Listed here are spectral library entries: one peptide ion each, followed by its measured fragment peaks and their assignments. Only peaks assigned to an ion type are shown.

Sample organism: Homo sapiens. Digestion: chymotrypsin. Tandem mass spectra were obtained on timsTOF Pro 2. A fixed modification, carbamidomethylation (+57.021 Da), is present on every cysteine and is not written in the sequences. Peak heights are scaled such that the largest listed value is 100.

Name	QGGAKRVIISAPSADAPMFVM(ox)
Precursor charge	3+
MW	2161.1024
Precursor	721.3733
442.22;4 = b5
580.87;4 = b12-H2O++
633.35;12 = b13++
640.30;43 = y5
659.90;5 = b14-H2O++
717.91;4 = b15-NH3++
726.41;11 = b15++
726.92;13 = b15++ M+1
752.92;12 = b16-H2O++
761.93;76 = b16++
810.46;11 = b17++
810.50;4 = b8
867.45;4 = b18-NH3++
867.96;6 = b18-NH3++ M+1
875.97;100 = b18++
923.57;4 = b9
940.99;15 = b19-NH3++
941.49;24 = b19-NH3++ M+1
949.50;87 = b19++
990.03;6 = b20-H2O++
999.03;59 = b20++
999.53;79 = b20++ M+1
1081.63;5 = b11
$$$$
Certainty: 99%